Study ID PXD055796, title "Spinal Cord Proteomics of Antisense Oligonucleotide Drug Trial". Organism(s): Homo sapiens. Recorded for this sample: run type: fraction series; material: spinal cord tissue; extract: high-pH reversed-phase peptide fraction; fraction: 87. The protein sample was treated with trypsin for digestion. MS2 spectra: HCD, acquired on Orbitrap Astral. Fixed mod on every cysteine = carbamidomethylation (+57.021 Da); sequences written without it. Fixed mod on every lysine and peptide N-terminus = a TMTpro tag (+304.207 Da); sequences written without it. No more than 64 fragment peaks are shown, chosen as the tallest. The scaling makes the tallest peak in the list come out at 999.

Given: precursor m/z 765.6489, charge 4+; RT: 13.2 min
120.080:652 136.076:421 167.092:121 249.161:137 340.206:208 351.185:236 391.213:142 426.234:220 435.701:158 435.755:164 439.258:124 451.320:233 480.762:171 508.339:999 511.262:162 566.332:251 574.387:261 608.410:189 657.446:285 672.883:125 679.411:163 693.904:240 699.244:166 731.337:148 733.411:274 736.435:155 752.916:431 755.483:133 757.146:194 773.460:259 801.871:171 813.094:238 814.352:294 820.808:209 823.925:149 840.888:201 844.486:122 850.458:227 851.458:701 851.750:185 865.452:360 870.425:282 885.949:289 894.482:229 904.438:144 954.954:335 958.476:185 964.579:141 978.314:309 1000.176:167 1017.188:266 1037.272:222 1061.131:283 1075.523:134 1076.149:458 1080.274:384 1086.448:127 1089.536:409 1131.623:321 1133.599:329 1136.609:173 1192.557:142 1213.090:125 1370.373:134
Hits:
* NFIGDYIGMEEHPELQQFVGK (prob. 0.90)
Elemental formula: C127[13C]14H213N29[15N]4O40S
Error: -1.8 ppm
Backbone bonds with an ion: 8 of 20
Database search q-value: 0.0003
Protein match: Unconventional myosin-Ie (MYO1E, Q12965)
Protein positions: 740-760
Taxon: Homo sapiens
Observed mass: 3058.566 Da
Order taken from the database: N1-F2, Y6-P13, E14-Q16, Q17-V19
Assigned peaks:
ion	m/z
F immonium	120.080
Y immonium	136.076
y1	451.320
y2	508.339
b2	566.332
b3	679.411
b4	736.435
b5	851.458
b13++	904.438
y14-NH3++	958.476
b16++	1089.536